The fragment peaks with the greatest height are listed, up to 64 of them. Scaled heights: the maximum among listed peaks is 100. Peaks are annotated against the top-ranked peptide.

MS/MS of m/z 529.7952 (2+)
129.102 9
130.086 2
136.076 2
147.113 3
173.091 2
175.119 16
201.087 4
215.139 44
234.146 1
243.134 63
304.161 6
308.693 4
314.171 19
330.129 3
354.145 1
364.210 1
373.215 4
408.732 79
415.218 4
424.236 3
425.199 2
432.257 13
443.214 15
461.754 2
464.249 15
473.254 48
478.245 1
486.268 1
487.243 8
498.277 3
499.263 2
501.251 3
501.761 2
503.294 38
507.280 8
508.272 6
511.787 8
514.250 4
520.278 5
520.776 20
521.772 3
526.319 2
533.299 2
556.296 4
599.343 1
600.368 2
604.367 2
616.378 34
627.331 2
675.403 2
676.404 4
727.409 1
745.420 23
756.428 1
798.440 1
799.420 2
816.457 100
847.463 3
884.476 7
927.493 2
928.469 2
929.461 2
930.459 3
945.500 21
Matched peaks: y1+ +R (175.119), y2+ +E (304.161), y3+ +K (432.257), y4+ +A (503.294), y5+ +L (616.378), y5++ (308.693), y6+ +E (745.420), y6++ (373.215), y7+ +A (816.457), y7++ (408.732), y8+ +E (945.500), y8++ (473.254), b2+ +IE (243.134), b3+ +A (314.171), b4+ +E (443.214), b5+ +L (556.296), b6+ +A (627.331), b8+ +KE (884.476), y4-NH3+ (486.268), y6-H2O+ (727.409), y6-H2O++ (364.210), y7-H2O+ (798.440), y8-H2O+ (927.493), y8-NH3+ (928.469), y8-H2O++ (464.249), b4-H2O+ (425.199), a2+ (215.139), a4+ (415.218), a6+ (599.343), EA-CO internal (173.091), EA internal (201.087), EAE internal (330.129)
Top candidate: IEAELAKER
How sure: 0.99
Modified residues: none | Formula: C45H79N13O16 | Precursor mass error: -0.9 ppm | Cleavages seen: 8 of 8 | Observed mass: 1057.576 Da

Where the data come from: Conditions of this sample: run type: standard. Fragmented using HCD. Source: synthetic peptides.